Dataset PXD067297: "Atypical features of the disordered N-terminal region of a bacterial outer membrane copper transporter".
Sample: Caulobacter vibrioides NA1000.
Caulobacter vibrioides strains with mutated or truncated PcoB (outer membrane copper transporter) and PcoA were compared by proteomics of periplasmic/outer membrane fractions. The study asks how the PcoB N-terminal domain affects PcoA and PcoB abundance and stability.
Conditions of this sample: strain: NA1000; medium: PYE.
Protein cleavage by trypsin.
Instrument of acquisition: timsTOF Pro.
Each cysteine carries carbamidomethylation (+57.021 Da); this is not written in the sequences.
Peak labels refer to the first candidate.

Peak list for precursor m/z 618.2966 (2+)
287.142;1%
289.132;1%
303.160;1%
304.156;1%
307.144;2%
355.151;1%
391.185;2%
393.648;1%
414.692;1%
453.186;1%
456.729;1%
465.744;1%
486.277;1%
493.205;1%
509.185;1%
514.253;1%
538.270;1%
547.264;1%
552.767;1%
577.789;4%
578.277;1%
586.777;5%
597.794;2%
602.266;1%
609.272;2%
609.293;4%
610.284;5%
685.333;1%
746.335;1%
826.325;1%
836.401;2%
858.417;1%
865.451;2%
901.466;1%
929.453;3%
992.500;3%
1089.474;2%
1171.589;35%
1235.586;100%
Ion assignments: y2-H2O at 289.132 | y2 at 307.144 | prec-H2O 2+ at 609.293 | y7 at 836.401 | b7 at 858.417 | b8-CH4SO at 865.451 | b8 at 929.453 | y8 at 992.500 | b9 at 1089.474 | prec at 1235.586
Sequence: QDRPTM(+15.99)IACK (0.90)
Chemical formula: C49H86N16O17S2
Calculated mass: 1234.5798 Da
Explained intensity: 61%
Cleavages seen: 5 of 9
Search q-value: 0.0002
From protein: Transketolase (CCNA_03735, A0A0H3CFS6)
Residues: 232-241
Organism: Caulobacter vibrioides